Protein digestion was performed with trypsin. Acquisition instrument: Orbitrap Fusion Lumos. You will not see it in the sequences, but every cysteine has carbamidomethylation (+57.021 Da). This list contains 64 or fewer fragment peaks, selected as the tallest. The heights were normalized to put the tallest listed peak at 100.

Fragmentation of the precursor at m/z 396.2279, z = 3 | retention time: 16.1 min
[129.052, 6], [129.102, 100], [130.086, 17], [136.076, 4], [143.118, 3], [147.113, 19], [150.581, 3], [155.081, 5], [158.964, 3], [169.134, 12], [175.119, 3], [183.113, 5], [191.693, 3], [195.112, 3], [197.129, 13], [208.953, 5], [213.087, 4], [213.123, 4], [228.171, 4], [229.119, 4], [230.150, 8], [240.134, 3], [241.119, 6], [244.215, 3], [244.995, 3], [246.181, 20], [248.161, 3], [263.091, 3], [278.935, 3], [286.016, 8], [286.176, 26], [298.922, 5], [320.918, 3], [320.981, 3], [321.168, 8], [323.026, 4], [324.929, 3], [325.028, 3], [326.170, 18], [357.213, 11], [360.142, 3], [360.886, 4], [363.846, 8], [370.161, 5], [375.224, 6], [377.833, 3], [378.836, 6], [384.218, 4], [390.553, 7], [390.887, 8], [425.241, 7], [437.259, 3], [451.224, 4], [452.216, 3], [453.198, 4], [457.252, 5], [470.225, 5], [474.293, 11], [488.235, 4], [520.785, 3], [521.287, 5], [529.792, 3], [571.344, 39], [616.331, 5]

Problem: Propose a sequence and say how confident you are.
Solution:
1. KEETKPVEVK (99%)

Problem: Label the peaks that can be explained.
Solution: 129.102 y1-H2O, 571.344 y5, 286.176 y5^2+, 246.181 y2, 147.113 y1, 326.170 int. PVE, 130.086 y1-NH3, 474.293 y4, 357.213 y3-H2O, 230.150 a2, 390.887 parent-NH3^3+ isotope, 390.553 parent-NH3^3+, 425.241 int. PVEV, 241.119 b2-NH3, 375.224 y3, 470.225 b4-H2O, 616.331 b5, 370.161 b3-NH3, 488.235 b4, 228.171 y2-H2O, 529.792 y9^2+, 240.134 b2-H2O, 520.785 b9^2+, 360.142 int. EET